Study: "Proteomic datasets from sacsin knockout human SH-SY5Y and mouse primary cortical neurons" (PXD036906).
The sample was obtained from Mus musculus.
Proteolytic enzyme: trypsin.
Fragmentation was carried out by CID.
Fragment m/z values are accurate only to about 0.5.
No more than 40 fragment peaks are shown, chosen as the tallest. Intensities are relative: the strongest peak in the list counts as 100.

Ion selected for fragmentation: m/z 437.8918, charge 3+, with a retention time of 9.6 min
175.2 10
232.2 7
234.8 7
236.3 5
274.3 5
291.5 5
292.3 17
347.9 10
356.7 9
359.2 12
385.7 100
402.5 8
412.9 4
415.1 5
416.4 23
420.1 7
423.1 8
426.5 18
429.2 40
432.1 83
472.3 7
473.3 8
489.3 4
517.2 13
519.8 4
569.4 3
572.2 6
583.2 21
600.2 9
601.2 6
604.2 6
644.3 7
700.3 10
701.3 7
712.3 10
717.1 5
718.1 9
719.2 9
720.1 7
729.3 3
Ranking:
1) (tmt)-ANGQEN(deam)GHVR: good
Chemical formula: C50[13C]4H87N18[15N]O19
Theoretical neutral mass: 1310.6530 Da
Error: +0.4 ppm
Matched intensity: 37%
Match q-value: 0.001
Source protein: MARCKS-related protein (Marcksl1, P28667)
Taxon: Mus musculus
Residues the ladder does not order: A1-N2, G7-H8
Explained peaks:
175.2 10 y1
232.2 7 unknown
234.8 7 y4(2+)
236.3 5 unknown
274.3 5 y2
291.5 5 unknown
292.3 17 y5(2+)
347.9 10 unknown
356.7 9 y6(2+)
359.2 12 unknown
385.7 100 unknown
402.5 8 unknown
412.9 4 unknown
415.1 5 b2
416.4 23 unknown
420.1 7 unknown
423.1 8 b6(2+)
426.5 18 unknown
429.2 40 unknown
432.1 83 p-H2O(3+)
472.3 7 b3
473.3 8 unknown
489.3 4 unknown
517.2 13 unknown
519.8 4 b8(2+)
569.4 3 b9(2+)
572.2 6 unknown
583.2 21 y5
600.2 9 b4
601.2 6 unknown
604.2 6 unknown
644.3 7 unknown
700.3 10 unknown
701.3 7 unknown
712.3 10 y6
717.1 5 unknown
718.1 9 unknown
719.2 9 unknown
720.1 7 unknown
729.3 3 b5